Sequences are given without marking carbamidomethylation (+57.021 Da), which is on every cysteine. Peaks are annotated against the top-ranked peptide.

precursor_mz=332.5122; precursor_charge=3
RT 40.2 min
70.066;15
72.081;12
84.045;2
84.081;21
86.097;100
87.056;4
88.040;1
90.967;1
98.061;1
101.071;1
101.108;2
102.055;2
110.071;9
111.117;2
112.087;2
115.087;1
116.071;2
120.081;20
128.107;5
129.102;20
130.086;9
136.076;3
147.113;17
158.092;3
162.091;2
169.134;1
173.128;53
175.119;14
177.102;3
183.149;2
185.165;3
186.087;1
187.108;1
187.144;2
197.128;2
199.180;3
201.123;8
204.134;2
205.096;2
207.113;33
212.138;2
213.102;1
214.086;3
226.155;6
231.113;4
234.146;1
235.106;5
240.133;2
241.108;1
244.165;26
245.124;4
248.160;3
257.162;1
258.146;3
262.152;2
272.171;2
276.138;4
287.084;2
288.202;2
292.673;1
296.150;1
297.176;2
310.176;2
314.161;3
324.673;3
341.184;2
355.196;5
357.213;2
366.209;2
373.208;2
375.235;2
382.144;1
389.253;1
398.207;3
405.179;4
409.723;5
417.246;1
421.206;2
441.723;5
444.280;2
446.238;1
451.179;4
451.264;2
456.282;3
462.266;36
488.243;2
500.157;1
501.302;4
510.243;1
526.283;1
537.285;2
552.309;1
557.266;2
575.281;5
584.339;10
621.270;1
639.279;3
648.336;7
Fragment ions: y1 (147.113), y2 (244.165), y3 (373.208), y3^2+ (187.108), y4 (501.302), y5 (648.336), y5^2+ (324.673), y6^2+ (398.207), y7^2+ (441.723), b2 (201.123), y1-H2O (129.102), y1-NH3 (130.086), y2-H2O (226.155), y3-H2O (355.196), y5-CH4SO (584.339), y5-CH4SO^2+ (292.673), y6-CH4SO^2+ (366.209), y7-CH4SO^2+ (409.723), a2 (173.128), int. SF-CO (207.113), int. SF (235.106), int. KE-H2O (240.133), int. KE (258.146), int. M(ox)K (276.138), int. SFM(ox) (382.144), int. M(ox)KE (405.179), P immonium (70.066), E-H2O immonium (84.045), K-NH3 immonium (84.081), L/I immonium (86.097), K immonium (101.108), E immonium (102.055), F immonium (120.081)
Leading candidate: LSFM(ox)KEPK
How sure: 99%
Modifications: oxidation on M4; Theoretical neutral mass: 994.5158 Da; Error: -1.0 ppm; Matched intensity: 67%; Backbone bonds with an ion: 7 of 7; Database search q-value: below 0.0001; From protein: Ankyrin-2 (Ank2, Q8C8R3); Protein positions: 1395-1402; Taxon: Mus musculus; Measured neutral mass: 994.515 Da; Order taken from the database: none

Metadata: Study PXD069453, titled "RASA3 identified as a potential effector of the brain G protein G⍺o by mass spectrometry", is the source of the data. Origin (species): Mus musculus. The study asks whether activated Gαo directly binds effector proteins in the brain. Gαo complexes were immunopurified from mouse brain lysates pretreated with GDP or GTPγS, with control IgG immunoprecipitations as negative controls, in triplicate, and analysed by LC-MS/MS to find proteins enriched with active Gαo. Conditions of this sample: material: whole brain lysate immunoprecipitate; treatment: anti-Gαo IP, GTPγS; dose: 100 µM nucleotide; extract: gel plug in-gel tryptic digest. Digestion protease: trypsin. Measured on Q Exactive Plus (HCD).